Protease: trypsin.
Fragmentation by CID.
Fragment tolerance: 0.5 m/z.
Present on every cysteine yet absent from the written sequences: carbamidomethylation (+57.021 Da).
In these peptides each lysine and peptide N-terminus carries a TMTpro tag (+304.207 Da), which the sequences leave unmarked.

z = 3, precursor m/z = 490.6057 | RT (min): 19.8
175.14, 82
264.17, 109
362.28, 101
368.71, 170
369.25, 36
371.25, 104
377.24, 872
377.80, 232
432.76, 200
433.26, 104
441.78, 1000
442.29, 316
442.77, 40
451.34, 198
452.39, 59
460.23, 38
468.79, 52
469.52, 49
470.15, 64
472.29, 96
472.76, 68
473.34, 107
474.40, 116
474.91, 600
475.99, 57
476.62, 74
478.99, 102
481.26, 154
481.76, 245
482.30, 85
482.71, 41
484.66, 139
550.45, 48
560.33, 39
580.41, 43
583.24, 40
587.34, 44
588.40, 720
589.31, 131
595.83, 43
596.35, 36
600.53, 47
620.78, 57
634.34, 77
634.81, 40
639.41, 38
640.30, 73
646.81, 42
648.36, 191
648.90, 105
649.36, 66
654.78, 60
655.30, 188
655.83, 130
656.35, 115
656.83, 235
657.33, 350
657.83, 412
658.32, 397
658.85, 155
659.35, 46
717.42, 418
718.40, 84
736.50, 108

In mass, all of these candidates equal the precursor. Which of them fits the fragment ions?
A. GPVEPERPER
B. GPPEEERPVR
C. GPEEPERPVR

C, that is, GPEEPERPVR. b and y ions matched to peaks: 3 for A, 7 for B and 11 for C.

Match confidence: almost certain
Labelled peaks: 175.14 (y1), 371.25 (y3), 264.17 (y4(2+)), 377.24 (y6(2+)), 441.78 (y7(2+)), 362.28 (b1), 588.40 (b3), 717.42 (b4), 472.29 (b6(2+)), 550.45 (b7(2+)), 648.36 (b9(2+)), 560.33 (a3), 484.66 (parent-18(3+)), 589.31 (b3 13C), 718.40 (b4 13C)